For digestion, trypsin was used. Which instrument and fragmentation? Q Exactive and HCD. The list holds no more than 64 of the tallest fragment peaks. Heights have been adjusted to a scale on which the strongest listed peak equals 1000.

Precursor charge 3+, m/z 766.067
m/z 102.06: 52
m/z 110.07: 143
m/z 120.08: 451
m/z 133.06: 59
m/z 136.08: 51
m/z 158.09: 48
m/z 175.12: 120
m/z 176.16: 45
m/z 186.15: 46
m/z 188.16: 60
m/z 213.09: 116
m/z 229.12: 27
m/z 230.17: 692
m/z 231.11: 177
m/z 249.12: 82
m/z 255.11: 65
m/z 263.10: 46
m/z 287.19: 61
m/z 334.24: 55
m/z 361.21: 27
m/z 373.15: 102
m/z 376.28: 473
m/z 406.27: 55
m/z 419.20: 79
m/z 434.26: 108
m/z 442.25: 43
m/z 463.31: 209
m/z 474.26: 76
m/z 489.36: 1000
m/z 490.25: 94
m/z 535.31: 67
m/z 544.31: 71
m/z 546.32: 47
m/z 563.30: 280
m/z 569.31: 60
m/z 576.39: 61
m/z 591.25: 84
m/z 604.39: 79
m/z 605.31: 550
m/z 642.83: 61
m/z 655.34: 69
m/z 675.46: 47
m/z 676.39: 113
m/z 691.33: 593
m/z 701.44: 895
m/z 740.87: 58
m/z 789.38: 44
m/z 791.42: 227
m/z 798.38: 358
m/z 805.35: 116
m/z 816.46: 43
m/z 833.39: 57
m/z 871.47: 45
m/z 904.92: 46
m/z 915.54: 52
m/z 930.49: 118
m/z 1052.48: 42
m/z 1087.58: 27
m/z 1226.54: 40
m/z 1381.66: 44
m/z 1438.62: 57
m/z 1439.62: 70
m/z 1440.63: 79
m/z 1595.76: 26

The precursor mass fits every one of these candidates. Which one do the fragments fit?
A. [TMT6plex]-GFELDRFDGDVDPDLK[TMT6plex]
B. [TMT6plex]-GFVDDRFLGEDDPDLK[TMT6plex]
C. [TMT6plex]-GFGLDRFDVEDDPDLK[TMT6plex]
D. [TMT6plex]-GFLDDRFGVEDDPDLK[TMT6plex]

[TMT6plex]-GFELDRFDGDVDPDLK[TMT6plex], labeled A.

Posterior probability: 99%
Peak labels: 102.06 immonium E, 120.08 immonium F, 213.09 int DP, 229.12 int LD, 230.17 cleaved tag, 263.10 int FD, 287.19 b1, 376.28 y1, 406.27 a2, 419.20 int DRF, 434.26 b2, 474.26 b6++, 489.36 y2, 535.31 a3, 563.30 b3, 604.39 y3, 605.31 b8++, 676.39 b4, 691.33 b10++, 701.44 y4, 740.87 b11++, 789.38 b12-H2O++, 791.42 b5, 798.38 b12++, 816.46 y5, 915.54 y6, 930.49 b6-NH3, 1087.58 y8, 1381.66 b10, 1595.76 b12